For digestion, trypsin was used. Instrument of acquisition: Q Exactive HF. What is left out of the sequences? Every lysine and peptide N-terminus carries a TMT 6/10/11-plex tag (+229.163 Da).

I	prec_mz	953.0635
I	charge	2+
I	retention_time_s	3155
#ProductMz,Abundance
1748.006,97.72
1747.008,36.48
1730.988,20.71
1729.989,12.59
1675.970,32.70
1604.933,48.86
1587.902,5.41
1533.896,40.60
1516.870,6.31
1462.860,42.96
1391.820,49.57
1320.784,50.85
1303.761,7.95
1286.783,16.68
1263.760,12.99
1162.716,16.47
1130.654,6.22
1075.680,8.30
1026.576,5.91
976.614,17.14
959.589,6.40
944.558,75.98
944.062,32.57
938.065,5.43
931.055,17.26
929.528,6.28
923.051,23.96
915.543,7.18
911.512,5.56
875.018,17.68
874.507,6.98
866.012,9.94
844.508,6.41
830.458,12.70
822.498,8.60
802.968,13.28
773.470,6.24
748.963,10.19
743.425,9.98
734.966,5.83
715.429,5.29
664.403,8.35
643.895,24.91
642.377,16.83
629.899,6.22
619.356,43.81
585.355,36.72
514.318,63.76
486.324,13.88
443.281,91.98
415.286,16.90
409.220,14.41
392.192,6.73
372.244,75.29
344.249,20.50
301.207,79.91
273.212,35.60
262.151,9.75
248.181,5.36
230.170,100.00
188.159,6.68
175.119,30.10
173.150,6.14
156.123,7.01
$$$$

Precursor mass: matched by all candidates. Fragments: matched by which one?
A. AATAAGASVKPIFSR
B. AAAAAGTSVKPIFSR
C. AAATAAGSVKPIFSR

B fits best.

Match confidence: very strong
Peak labels: y1 at 175.119; y2 at 262.151; y3 at 409.220; y5 at 619.356; y6 at 976.614; y7 at 1075.680; y8 at 1162.716; y9 at 1263.760; y10 at 1320.784; y11 at 1391.820; y12 at 1462.860; y13 at 1533.896; y14 at 1604.933; y14++ at 802.968; b1 at 301.207; b2 at 372.244; b3 at 443.281; b4 at 514.318; b5 at 585.355; b6 at 642.377; b7 at 743.425; b8 at 830.458; b9 at 929.528; b10 at 1286.783; b10++ at 643.895; b12++ at 748.963; b13++ at 822.498; b14++ at 866.012; y3-NH3 at 392.192; y6-NH3 at 959.589; y10-NH3 at 1303.761; y13-NH3 at 1516.870; y14-NH3 at 1587.902; b9-H2O at 911.512; a1 at 273.212; a2 at 344.249; a3 at 415.286; a4 at 486.324; a7 at 715.429; prec-H2O++ at 944.062; prec-NH3++ at 944.558; intact tag at 230.170